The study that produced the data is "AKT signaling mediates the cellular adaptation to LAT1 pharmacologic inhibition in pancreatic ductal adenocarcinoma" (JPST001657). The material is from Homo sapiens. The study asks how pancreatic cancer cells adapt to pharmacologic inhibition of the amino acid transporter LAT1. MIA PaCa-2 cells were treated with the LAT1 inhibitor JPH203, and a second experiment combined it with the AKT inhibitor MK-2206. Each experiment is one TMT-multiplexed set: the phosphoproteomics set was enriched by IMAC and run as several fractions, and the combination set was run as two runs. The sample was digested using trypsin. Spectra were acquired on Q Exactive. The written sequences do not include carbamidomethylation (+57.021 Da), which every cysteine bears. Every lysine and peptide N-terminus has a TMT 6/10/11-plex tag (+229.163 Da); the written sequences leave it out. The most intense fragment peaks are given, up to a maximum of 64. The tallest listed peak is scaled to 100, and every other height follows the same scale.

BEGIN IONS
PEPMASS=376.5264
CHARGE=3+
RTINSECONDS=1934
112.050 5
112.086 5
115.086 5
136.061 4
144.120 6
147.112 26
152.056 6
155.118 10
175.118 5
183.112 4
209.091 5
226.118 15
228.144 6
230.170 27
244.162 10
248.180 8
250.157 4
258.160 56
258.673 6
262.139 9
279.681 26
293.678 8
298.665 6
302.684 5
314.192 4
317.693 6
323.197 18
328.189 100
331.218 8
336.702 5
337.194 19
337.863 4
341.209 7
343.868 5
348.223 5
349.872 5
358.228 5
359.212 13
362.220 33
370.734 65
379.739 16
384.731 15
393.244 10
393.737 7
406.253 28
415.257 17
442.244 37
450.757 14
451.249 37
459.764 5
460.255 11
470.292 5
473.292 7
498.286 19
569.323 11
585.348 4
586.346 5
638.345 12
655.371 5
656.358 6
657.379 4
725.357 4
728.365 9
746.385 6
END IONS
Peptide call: ERASLS[Phospho]R, probability 60% / ERAS[Phospho]LSR, probability 35%
Measured neutral mass: 1126.557 Da
Fragment ions (best match):
b4-H2O++	328.189
b2++	258.160
intact tag	230.170
b2-NH3	498.286
b4++	337.194
b5-H2O++	384.731
b1	359.212
b3-NH3	569.323
a1	331.218
b3++	293.678
b5++	393.737
b4-NH3	656.358
y1	175.118
p-H3PO4+++	343.868
b4-H2O	655.371
immonium R-NH3	112.086
b3	586.346